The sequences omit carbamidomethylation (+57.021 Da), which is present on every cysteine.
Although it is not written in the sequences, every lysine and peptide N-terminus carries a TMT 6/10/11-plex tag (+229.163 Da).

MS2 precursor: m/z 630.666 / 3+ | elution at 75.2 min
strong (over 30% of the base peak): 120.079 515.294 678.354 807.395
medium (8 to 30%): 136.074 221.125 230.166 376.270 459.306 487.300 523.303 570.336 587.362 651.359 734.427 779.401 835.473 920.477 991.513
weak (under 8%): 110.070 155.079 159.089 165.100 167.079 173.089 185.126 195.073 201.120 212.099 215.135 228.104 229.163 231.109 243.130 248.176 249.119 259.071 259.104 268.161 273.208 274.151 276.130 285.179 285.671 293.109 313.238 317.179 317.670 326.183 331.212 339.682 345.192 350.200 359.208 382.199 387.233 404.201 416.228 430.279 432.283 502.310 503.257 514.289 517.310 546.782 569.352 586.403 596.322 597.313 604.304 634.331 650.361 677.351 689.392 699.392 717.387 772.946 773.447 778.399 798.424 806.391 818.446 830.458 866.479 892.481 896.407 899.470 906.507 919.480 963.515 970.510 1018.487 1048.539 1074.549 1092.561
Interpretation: EGVYELATFQM[Oxidation]K
Assignment confidence: near certain, 99%
Alternatives: none close
Elemental formula: C80[13C]8H138N16[15N]2O25S; Theoretical neutral mass: 1889.0010 Da; Matched intensity: 80%; Bond coverage: 11 of 11; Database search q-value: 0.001; Source protein: Protein NipSnap homolog 3B (Nipsnap3b, Q9CQE1); Protein positions: 143-154; Taxon: Mus musculus
Matched peaks: 376.27 y1; 523.30 y2; 651.36 y3; 326.18 y3 2+; 798.42 y4; 899.47 y5; 970.51 y6; 359.21 b1; 416.23 b2; 515.29 b3; 678.35 b4; 807.40 b5; 920.48 b6; 991.51 b7; 1092.56 b8; 459.31 y2-CH4SO; 587.36 y3-CH4SO; 634.33 y3-NH3; 317.67 y3-NH3 2+; 734.43 y4-CH4SO; 835.47 y5-CH4SO; 906.51 y6-CH4SO; 1074.55 b8-H2O; 331.21 a1; 487.30 a3; 650.36 a4; 779.40 a5; 892.48 a6; 963.52 a7; 155.08 internal AT-H2O; 173.09 internal AT; 185.13 internal LA; 215.14 internal EL-CO; 221.13 internal TF-CO; 231.11 internal TF-H2O; 243.13 internal EL; 249.12 internal TF; 276.13 internal FQ; 293.11 internal YE; 120.08 immonium F; 136.07 immonium Y; 230.17 cleaved tag

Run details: The biological material was derived from Mus musculus. Recorded for this sample: run type: fraction series; material: striatum; mixed conditions: vehicle + L-dopa and sitagliptin + L-dopa; fraction: fraction 01. Enzymatic digestion was performed using trypsin. Precursors were fragmented using HCD; instrument: Orbitrap Exploris 240.